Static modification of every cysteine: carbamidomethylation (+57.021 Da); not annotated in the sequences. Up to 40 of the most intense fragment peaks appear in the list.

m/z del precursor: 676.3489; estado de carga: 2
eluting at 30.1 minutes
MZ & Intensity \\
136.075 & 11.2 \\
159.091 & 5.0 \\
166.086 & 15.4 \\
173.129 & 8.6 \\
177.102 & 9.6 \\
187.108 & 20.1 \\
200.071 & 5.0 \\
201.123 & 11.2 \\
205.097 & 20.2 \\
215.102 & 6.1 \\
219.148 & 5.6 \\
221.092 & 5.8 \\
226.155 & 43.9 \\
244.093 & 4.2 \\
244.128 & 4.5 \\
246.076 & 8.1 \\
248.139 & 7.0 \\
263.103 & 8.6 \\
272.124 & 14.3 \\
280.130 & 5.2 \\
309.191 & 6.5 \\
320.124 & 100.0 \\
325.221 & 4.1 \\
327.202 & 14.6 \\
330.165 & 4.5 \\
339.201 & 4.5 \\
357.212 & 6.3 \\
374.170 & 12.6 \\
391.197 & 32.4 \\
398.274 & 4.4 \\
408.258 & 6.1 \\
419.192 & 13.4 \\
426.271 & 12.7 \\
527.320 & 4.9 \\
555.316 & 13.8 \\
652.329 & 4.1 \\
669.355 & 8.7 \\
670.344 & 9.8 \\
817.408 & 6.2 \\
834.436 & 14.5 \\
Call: FGDVVPKTVENF
Reliability: 99%
Chemical formula: C63H94N14O19
Precursor mass error: +0.9 ppm
Intensity explained: 60%
Residues the ladder does not order: F1-G2, P6-E10
Assignments: 166.086 = y1, 177.102 = a2, 205.097 = b2, 263.103 = y2-NH3, 272.124 = int(GDV), 280.130 = y2, 309.191 = int(PKT-H2O), 320.124 = b3, 325.221 = int(VPK), 327.202 = int(PKT), 330.165 = int(TVE), 391.197 = a4, 419.192 = b4, 426.271 = int(VPKT), 555.316 = int(PKTVE), 669.355 = int(PKTVEN), 817.408 = y7-NH3, 834.436 = y7

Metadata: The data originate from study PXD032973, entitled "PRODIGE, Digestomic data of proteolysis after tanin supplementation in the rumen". Sample species: Medicago x varia. Note that the peptides were measured with no protease digestion.